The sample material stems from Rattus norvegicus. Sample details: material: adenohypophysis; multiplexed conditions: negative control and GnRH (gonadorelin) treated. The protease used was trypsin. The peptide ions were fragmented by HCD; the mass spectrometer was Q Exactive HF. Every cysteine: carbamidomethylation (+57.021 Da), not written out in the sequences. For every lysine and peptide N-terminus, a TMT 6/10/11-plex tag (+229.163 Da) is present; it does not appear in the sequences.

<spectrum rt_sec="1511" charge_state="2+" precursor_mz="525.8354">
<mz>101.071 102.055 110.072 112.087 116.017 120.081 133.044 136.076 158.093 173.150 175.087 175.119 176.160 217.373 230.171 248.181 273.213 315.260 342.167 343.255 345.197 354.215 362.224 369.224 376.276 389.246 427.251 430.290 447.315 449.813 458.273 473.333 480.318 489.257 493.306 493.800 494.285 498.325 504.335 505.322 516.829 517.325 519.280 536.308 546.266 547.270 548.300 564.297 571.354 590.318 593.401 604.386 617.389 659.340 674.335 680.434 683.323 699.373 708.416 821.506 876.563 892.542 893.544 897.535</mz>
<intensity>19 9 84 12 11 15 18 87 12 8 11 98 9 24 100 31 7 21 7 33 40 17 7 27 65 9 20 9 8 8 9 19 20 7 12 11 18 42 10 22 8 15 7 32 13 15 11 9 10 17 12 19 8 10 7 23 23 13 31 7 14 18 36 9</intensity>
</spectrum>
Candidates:
  LHLSPVR (very high)
Calculated monoisotopic mass: 1049.6549 Da
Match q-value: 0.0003
From protein: Alpha-2-macroglobulin receptor-associated protein (Lrpap1, Q99068)
Location: 72-78
Species: Rattus norvegicus
Precursor neutral mass: 1049.656 Da
Order not shown by the fragments: none
Assigned peaks: 230.171 = tag ion, 175.119 = y(1), 110.072 = imm(H), 343.255 = b(1), 708.416 = y(6), 680.434 = b(4), 315.260 = a(1), 480.318 = b(2), 354.215 = y(3)-NH3, 517.325 = precursor-NH3^2+, 876.563 = b(6), 593.401 = b(3), 112.087 = imm(R-NH3), 158.093 = y(1)-NH3, 571.354 = y(5), 458.273 = y(4), 389.246 = b(5)^2+, 516.829 = precursor-H2O^2+